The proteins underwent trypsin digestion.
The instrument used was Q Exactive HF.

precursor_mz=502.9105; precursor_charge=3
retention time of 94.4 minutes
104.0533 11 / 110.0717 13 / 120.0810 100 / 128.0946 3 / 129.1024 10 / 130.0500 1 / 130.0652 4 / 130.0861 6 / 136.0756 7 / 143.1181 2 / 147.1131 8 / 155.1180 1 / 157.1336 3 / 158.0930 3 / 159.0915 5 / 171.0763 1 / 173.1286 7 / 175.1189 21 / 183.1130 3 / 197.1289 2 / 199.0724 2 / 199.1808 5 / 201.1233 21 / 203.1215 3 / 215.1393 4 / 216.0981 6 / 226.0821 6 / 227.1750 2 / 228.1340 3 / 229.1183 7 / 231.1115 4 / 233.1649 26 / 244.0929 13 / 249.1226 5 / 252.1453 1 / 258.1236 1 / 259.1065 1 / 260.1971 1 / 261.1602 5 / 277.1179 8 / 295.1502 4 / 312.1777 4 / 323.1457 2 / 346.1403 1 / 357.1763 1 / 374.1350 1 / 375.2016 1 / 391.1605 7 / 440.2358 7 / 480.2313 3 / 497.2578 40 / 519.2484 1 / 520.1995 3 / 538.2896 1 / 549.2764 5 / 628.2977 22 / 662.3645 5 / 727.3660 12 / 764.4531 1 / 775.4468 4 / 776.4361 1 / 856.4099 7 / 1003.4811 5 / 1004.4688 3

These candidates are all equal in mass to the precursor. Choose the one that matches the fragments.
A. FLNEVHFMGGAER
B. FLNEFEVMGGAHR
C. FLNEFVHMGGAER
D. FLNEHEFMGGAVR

The answer is B. For the b and y ions, the match counts are 4 for A, 10 for B, 5 for C and 4 for D.

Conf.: near certain
Peak identities: 120.0810 [immonium F], 497.2578 [y5], 233.1649 [a2], 628.2977 [y6], 201.1233 [int(EV-CO)], 175.1189 [y1], 244.0929 [int(NE)], 110.0717 [immonium H], 727.3660 [y7], 104.0533 [immonium M], 277.1179 [int(EF)], 856.4099 [y8], 229.1183 [int(EV)], 391.1605 [int(NEF)], 440.2358 [y4], 216.0981 [int(NE-CO)], 226.0821 [int(NE-H2O)], 1003.4811 [y9], 261.1602 [b2], 249.1226 [int(EF-CO)], 295.1502 [y2-NH3], 312.1777 [y2], 228.1340 [int(LN)], 480.2313 [y5-NH3], 158.0930 [y1-NH3], 323.1457 [int(GGAH)], 357.1763 [int(LNE)], 259.1065 [int(EF-H2O)], 375.2016 [b3]